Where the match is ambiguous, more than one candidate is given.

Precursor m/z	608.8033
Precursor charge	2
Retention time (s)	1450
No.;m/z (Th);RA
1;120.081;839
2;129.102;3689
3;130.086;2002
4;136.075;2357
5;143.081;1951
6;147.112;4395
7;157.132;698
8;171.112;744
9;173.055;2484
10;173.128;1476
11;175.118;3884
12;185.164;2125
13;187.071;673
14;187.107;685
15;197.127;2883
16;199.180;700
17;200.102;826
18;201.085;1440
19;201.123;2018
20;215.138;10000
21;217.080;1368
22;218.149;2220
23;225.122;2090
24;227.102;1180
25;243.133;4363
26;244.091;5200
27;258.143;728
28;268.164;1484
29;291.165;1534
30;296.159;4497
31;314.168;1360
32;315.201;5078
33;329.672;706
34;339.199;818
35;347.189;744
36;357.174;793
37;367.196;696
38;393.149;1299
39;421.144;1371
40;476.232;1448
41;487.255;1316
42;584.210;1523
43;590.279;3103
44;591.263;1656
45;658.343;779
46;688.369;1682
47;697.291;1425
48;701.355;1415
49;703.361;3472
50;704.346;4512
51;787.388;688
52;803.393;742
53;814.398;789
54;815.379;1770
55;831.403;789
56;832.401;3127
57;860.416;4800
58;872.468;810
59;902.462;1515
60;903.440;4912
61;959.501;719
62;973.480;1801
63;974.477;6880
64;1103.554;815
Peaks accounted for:
147.112,y1
218.149,y2
347.189,y3
476.232,y4
591.263,y5
704.346,y6
832.401,y7
903.440,y8
974.477,y9
243.133,b2
314.168,b3
129.102,y1-18
130.086,y1-17
201.123,y2-17
814.398,y7-18
815.379,y7-17
225.122,b2-18
296.159,b3-18
367.196,b4-18
215.138,a2
143.081,internal AA
200.102,internal AQ
201.085,internal EA
357.174,internal QLN[Deamidated]
Leading candidate: ELAAQLN[Deamidated]EEAK [95%]; or ELAAQ[Deamidated]LNEEAK [5%]
Modifications: deamidation on N7; Formula: C51H85N13O21; Monoisotopic mass: 1215.5983 Da; Error: -5.1 ppm; Bond coverage: 9 of 10; Protein: FACT complex subunit SPT16 (SUPT16H, Q9Y5B9); Location: 480-490; Organism: Homo sapiens; Measured neutral mass: 1215.592 Da; Order not fixed by the main ion series: E1-L2

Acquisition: The biological material was derived from Homo sapiens. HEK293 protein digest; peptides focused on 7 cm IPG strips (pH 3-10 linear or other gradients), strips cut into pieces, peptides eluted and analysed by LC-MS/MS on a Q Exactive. Experimental condition: run type: fraction series; strain: HEK293; material: cells; dose: 1 mg peptide; fraction: 01. Enzyme: trypsin. Fragmentation = HCD.